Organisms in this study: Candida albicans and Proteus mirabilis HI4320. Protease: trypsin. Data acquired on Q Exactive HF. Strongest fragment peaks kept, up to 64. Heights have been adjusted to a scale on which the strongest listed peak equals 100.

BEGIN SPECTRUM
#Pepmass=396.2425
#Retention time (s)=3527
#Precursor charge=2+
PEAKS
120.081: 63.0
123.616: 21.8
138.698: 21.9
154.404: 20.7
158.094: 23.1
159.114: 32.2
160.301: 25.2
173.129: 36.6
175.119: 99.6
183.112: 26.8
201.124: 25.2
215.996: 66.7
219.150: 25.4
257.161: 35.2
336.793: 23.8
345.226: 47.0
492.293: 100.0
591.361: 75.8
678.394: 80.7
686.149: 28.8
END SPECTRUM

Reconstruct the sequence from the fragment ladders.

In neutral form, the 2+ precursor at m/z 396.2425 has a mass of 790.470 Da.

Starting from water plus a proton (19.018), the y series reads from the C-terminus:
y1 175.119: +156.101 = R
y3 345.226: +170.107 = a gap that fits A + V, or G + L/I (order open)
y4 492.293: +147.067 = F
y5 591.361: +99.068 = V
y6 678.394: +87.033 = S
MH+ minus the last y ion: 113.08 = L/I

That gives LSVF[170.107 Da]R; these steps do not settle the rest. Any L could be I.

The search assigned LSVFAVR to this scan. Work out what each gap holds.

170.107 Da is AV, whose residues add up to 170.106.
Peptide mass: 790.470 Da (calculated).

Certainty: secure, 99%
Ions assigned: y1 at 175.119; y3 at 345.226; y4 at 492.293; y5 at 591.361; y6 at 678.394; b2 at 201.124; y1-NH3 at 158.094; y2-NH3 at 257.161; b2-H2O at 183.112; a2 at 173.129; imm(F) at 120.081